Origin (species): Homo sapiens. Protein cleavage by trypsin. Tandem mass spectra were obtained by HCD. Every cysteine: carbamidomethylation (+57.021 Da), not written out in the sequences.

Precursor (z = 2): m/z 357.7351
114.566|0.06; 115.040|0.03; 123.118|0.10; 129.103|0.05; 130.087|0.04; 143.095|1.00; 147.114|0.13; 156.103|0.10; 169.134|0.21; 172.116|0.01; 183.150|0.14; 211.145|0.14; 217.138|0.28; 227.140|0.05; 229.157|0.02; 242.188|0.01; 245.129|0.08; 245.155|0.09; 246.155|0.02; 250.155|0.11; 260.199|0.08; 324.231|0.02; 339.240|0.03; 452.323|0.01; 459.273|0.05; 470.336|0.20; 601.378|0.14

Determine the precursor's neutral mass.
Using (m/z − 1.00728) × 2, the mass is 713.456 Da.

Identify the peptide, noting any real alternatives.
IMIPLK
Estimated confidence: confident, 98%

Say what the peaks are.
y1-H2O (129.103); y1-NH3 (130.087); y1 (147.114); a2 (217.138); y2-H2O (242.188); y2 (260.199); internal-IPL (324.231); y3-H2O (339.240); y4-H2O (452.323); y4 (470.336); y5 (601.378)

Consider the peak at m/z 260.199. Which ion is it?
At m/z 260.199: y2, corresponding to the last 2 residues (LK), charge 1+.

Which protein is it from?
Protein NipSnap homolog 1 (NIPSNAP1, Q9BPW8), residues 274 to 279 (other genes whose proteins hold it: 1).

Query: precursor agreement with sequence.
With a calculated m/z of 357.7328, the error comes to +6.5 ppm.

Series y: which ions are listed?
y1, y2, y4 and y5.